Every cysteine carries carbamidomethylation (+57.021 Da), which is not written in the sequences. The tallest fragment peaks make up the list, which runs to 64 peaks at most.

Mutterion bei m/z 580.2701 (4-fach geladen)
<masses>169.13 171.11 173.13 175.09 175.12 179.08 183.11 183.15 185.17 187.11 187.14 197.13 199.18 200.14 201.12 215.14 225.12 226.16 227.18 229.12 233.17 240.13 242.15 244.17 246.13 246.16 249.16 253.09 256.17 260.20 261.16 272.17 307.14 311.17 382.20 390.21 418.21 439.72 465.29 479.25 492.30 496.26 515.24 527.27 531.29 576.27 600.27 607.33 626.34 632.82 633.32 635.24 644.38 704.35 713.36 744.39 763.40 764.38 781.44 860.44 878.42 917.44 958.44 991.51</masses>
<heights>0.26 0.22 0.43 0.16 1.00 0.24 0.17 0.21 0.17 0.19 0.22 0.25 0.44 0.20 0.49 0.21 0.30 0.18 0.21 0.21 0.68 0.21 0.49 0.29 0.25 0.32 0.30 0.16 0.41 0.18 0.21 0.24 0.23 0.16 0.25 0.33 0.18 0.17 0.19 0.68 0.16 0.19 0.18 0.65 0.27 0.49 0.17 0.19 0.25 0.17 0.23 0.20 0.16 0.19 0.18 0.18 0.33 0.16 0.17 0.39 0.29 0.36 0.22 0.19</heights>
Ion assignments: 175.12: y1, 390.21: y4, 527.27: y5, 626.34: y6, 763.40: y7, 382.20: y7 2+, 878.42: y8, 439.72: y8 2+, 991.51: y9, 496.26: y9 2+, 576.27: y10 2+, 632.82: y11 2+, 261.16: b2, 233.17: a2, 633.32: y11 2+ 13C
Plausible peptides: {"FIQNEDCFICIDHVHGASR": 0.99}
Theoretical neutral mass: 2317.0368 Da | Mass error: +6.2 ppm | Matched intensity: 31% | Cleavages seen: 10 of 18 | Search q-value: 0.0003 | Protein: Putative phosphoglucomutase (pgm, A0A6G7GY81) | Residues: 232-250 | Protein's organism: Kuenenia stuttgartiensis | Precursor neutral mass: 2317.051 Da | Residues the ladder does not order: F1-I2, Q3-F8, G16-S18

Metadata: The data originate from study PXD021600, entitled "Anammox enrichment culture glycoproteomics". The study covers Candidatus Kuenenia stuttgartensis and Candidatus Brocadia sapporoensis. The sample: material: enrichment culture biomass. The peptides come from proteins digested with trypsin. Data were collected with HCD fragmentation on Q Exactive.